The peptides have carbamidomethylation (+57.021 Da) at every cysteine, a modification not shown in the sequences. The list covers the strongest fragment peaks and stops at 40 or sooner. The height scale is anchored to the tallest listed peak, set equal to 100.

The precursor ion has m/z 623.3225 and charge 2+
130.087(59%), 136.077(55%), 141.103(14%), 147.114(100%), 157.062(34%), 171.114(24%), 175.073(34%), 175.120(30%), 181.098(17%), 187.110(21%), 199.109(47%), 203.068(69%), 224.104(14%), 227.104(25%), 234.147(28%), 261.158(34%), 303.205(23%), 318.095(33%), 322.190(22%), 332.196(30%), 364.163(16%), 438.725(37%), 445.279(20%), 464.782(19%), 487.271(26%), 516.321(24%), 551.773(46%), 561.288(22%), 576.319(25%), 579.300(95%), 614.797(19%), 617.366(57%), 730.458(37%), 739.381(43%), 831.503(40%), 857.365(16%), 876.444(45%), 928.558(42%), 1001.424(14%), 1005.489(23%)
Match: SDDPTLTALANK
Conf.: 99%
Modified residues: none | Elemental formula: C52H88N14O21 | Calculated monoisotopic mass: 1244.6248 Da | Share of listed intensity explained: 50% | Bonds covered: 10 of 11 | Observed mass: 1244.630 Da | Order taken from the database: S1-D2
Peak assignments: 130.087 = y1-NH3, 147.114 = y1, 171.114 = internal PT-CO, 175.073 = a2, 181.098 = internal PT-H2O, 199.109 = internal PT, 203.068 = b2, 261.158 = y2, 318.095 = b3, 332.196 = y3, 445.279 = y4, 464.782 = y9++, 516.321 = y5, 617.366 = y6, 730.458 = y7, 831.503 = y8, 928.558 = y9

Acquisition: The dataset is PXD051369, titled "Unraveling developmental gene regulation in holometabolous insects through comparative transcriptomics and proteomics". Organism(s): Bombyx mori. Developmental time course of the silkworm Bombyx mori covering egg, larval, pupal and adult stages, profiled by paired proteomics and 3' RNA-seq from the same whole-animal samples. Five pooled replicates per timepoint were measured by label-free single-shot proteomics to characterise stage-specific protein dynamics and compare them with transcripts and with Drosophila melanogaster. The protease used was trypsin. Note that the data were acquired on Orbitrap Exploris 480 with HCD fragmentation.